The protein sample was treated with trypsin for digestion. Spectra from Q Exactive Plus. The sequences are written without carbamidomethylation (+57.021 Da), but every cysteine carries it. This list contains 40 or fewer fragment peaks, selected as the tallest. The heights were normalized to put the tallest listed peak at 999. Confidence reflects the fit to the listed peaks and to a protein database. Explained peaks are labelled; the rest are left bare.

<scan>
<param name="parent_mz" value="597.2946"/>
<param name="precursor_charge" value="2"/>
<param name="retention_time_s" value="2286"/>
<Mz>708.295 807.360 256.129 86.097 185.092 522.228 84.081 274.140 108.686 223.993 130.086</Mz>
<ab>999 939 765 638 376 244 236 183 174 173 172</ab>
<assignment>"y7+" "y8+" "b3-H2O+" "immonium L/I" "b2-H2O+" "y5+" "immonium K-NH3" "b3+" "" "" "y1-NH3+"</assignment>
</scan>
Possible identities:
1) TTAIVGETGCGK [90%]
Chemical formula: C48H84N14O19S; Explained intensity: 93%; Bond coverage: 4 of 11; From protein: Multidrug resistance protein 1, putative (PBANKA_1237800, A0A509ANP8); Species: Plasmodium berghei; Measured neutral mass: 1192.575 Da; Order taken from the database: T1-A3, G6-E7, T8-K12